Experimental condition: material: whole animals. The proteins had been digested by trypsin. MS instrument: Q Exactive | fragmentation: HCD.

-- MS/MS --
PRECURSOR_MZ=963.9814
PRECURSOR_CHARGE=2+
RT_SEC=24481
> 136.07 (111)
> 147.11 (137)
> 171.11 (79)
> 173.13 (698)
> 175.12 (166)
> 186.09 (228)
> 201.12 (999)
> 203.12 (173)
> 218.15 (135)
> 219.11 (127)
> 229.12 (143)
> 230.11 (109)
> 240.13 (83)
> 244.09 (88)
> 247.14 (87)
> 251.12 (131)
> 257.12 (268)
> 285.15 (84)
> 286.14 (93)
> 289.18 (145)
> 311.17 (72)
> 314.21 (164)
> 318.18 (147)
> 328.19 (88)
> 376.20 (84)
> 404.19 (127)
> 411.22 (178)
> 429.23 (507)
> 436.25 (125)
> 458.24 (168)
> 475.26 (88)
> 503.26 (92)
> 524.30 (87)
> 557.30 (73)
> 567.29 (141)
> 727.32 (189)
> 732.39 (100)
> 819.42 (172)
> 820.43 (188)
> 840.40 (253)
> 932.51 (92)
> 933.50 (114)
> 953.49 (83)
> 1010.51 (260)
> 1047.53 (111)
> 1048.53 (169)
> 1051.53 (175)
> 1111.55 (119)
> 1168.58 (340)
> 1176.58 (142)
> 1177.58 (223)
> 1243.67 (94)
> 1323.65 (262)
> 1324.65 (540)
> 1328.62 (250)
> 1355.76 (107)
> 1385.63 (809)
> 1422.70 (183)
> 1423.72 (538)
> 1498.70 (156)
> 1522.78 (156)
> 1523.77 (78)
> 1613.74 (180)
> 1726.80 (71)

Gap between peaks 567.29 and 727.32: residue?
A gap of 160.03 fits cysteine (C) with carbamidomethylation, residue mass 160.03.

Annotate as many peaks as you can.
{"147.11": "y1", "218.15": "y2", "289.18": "y3", "436.25": "y4", "567.29": "y5", "727.32": "y6", "840.40": "y7", "953.49": "y8", "1010.51": "y9", "1111.55": "y10", "1168.58": "y11", "1328.62": "y12", "1385.63": "y13", "1498.70": "y14", "1613.74": "y15", "1726.80": "y16", "201.12": "b2", "314.21": "b3", "429.23": "b4", "411.22": "b4-H2O", "524.30": "b5-H2O", "173.13": "a2", "171.11": "internal-IG", "219.11": "internal-FA", "229.12": "internal-LD", "286.14": "internal-DIG", "328.19": "internal-VLD"}

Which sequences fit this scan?
TVLDIGC(cam)GTGILC(cam)MFAAK
Confidence: firm

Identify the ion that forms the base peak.
At m/z 201.12: b2, corresponding to the first 2 residues (TV), charge 1+.

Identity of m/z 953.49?
Assignment for m/z 953.49: y8, i.e. the last 8 residues (ILCMFAAK), charge 1+.

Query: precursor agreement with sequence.
The m/z calculates to 963.9779, so the error is +3.6 ppm.

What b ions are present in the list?
b2, b3 and b4.